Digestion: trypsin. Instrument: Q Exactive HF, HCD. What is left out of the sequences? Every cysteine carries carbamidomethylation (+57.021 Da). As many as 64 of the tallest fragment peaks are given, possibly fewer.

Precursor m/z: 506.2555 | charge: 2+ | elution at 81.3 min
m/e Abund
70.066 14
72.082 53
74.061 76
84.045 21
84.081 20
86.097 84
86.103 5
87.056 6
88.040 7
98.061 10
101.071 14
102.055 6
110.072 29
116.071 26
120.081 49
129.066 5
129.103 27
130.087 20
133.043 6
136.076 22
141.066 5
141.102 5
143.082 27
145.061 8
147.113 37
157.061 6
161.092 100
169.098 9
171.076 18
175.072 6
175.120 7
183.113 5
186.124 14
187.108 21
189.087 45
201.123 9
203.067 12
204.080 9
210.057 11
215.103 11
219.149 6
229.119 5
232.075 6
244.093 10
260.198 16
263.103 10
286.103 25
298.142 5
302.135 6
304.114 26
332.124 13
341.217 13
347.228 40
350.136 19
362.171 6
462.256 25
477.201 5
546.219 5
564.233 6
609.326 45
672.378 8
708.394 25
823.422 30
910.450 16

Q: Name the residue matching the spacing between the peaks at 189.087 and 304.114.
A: A gap of 115.027 fits aspartate (D), residue mass 115.027.

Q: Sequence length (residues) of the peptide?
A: 9 residues in total.

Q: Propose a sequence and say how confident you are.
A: {"TSDVFDSLK": 0.99}

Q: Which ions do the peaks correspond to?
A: 161.092 a2, 86.097 imm. L/I, 74.061 a1, 72.082 imm. V, 120.081 imm. F, 609.326 y5, 189.087 b2, 347.228 y3, 147.113 y1, 823.422 y7, 129.103 y1-H2O, 304.114 b3, 708.394 y6, 286.103 b3-H2O, 462.256 y4, 187.108 internal-DV-CO, 84.081 imm. K-NH3, 130.087 y1-NH3, 350.136 internal-FDS, 171.076 b2-H2O, 910.450 y8, 260.198 y2, 332.124 internal-FDS-H2O, 203.067 internal-SD, 215.103 internal-DV, 263.103 internal-FD, 201.123 internal-SL, 88.040 imm. D, 302.135 internal-SDV, 175.072 internal-SD-CO, 362.171 internal-DVF, 183.113 internal-SL-H2O, 477.201 internal-DVFD